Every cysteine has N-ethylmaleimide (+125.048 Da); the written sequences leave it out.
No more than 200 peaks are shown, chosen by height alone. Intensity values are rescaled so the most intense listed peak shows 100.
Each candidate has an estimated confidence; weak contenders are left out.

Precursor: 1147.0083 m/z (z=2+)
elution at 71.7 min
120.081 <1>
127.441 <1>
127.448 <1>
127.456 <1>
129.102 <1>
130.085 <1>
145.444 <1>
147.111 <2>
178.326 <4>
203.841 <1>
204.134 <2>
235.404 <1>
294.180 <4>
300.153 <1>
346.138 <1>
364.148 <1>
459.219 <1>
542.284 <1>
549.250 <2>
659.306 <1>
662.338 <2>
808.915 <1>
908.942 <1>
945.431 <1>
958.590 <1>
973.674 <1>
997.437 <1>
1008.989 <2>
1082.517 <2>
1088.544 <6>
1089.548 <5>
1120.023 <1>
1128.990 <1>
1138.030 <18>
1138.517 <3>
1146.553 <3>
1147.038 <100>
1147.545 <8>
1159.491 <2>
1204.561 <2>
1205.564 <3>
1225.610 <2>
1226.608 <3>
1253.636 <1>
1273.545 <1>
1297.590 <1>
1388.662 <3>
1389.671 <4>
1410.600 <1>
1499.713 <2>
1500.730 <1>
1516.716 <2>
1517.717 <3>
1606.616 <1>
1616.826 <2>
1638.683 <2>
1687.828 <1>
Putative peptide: EGILELCHNYGTENDADFK [90%]
Elemental formula: C99H145N25O36S
Error: +0.7 ppm
Cleavages seen: 9 of 18
Fragment annotation:
imm(F) 120.081
y1-H2O 129.102
y1-NH3 130.085
y1 147.111
y2 294.180
b3 300.153
b5 542.284
y16++ 997.437
prec-NH3++ 1138.517
y10 1159.491
y11 1273.545
b10 1297.590
y12 1410.600
y13 1638.683
Further peaks fit a co-eluting peptide: EFSIEAVQYHPESILSEEGK, 2+, precursor 1146.55. Ions: y2 204.134, b3 364.148, y5 549.250, y6 662.338, y10 1088.544, b10 1204.561, y11 1225.610

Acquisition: Species in the dataset: Yarrowia lipolytica and Rhodotorula toruloides. Sample conditions: strain: IFO0880; material: cells; method: label-free data-dependent acquisition, Orbitrap Fusion Lumos. Protein cleavage by trypsin. Dissociation method: HCD.